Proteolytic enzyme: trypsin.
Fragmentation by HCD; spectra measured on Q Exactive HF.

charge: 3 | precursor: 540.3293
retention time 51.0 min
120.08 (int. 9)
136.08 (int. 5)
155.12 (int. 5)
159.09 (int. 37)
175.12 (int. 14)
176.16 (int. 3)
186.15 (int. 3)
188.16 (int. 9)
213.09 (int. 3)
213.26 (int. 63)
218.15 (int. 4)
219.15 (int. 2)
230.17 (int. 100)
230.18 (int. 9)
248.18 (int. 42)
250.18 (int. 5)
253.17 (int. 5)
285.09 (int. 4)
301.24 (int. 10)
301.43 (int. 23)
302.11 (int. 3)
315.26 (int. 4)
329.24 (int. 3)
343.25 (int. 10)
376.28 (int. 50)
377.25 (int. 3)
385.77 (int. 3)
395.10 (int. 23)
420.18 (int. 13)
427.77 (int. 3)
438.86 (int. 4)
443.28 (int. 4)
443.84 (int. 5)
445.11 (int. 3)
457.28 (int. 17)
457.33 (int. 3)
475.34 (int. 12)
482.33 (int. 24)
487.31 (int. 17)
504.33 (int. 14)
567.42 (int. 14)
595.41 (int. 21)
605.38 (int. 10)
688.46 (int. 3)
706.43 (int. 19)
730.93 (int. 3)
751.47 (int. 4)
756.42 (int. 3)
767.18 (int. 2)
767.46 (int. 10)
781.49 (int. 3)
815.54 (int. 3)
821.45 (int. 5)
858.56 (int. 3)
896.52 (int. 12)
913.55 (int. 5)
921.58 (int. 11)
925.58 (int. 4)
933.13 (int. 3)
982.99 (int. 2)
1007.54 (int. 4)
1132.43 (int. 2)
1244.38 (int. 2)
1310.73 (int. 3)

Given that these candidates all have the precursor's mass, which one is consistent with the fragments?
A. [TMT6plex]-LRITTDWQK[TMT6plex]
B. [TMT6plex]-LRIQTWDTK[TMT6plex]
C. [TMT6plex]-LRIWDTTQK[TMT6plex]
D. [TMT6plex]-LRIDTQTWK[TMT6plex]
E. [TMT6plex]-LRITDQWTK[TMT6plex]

C, which is [TMT6plex]-LRIWDTTQK[TMT6plex]. Matched b and y fragment ions: 5 for A, 4 for B, 10 for C, 4 for D and 4 for E.

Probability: 99%
Fragment ions:
  159.09 imm(W)
  230.17 intact tag
  250.18 b2^2+
  315.26 a1
  343.25 b1
  376.28 y1
  457.28 b5^2+
  482.33 b2-NH3
  487.31 y2-NH3
  504.33 y2
  595.41 b3-NH3
  605.38 y3
  706.43 y4
  781.49 b4-NH3
  821.45 y5
  896.52 b5-NH3
  913.55 b5
  1007.54 y6